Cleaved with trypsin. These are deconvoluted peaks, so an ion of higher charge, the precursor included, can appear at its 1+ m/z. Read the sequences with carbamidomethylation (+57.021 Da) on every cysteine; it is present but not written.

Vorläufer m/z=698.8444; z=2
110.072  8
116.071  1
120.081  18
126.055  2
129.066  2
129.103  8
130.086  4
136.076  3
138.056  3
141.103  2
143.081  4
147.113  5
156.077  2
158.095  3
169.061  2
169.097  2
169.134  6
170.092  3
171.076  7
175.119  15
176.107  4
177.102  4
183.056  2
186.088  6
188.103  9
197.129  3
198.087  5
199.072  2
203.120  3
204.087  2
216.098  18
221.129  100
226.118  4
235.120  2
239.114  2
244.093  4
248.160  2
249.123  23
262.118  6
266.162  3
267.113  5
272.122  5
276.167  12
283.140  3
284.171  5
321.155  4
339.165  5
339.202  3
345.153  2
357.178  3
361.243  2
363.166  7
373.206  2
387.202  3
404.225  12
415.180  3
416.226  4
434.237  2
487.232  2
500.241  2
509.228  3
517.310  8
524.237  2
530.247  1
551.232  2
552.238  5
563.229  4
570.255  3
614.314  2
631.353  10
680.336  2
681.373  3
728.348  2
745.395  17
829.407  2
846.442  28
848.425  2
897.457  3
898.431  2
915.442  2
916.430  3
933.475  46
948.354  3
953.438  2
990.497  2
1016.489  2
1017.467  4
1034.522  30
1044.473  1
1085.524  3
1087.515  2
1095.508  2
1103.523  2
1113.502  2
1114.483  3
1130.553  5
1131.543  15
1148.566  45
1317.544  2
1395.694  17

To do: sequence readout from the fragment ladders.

In neutral form, the 2+ precursor at m/z 698.8444 has a mass of 1395.674 Da.

y-ion series, C-terminus onward, starting at 19.018 (water plus a proton):
y1 175.119: +156.101 = R
y2 276.167: +101.048 = T
y3 404.225: +128.058 = Q
y4 517.310: +113.085 = L/I
y5 631.353: +114.043 = N
y6 745.395: +114.042 = N
y7 846.442: +101.047 = T
y8 933.475: +87.033 = S
y9 1034.522: +101.047 = T
y10 1148.566: +114.044 = N
Last y ion to whole peptide (MH+): 248.12 = a mass that would fit F + T

b series, N-terminal residue first, counted from a proton (1.007):
b2 249.123: +248.116 = a mass that would fit F + T
b3 363.166: +114.043 = N

Partial sequence: <248.116>NTSTNNLQTR. Any L could be I.

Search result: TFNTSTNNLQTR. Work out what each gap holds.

248.116: TF, 248.116 by calculation
Whole peptide: calculated 1395.674 Da, measured 1395.674.

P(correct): 99%
Assigned peaks: imm F (120.08), y1-NH3 (158.10), y1 (175.12), internal-NT-CO (188.10), internal-NT-H2O (198.09), internal-NT (216.10), a2 (221.13), b2 (249.12), internal-FN (262.12), y2 (276.17), b3-H2O (345.15), b3 (363.17), y3-NH3 (387.20), y3 (404.23), y4 (517.31), y5 (631.35), y6 (745.40), y7 (846.44), y8 (933.48), y9 (1034.52), y10-H2O (1130.55), y10-NH3 (1131.54), y10 (1148.57)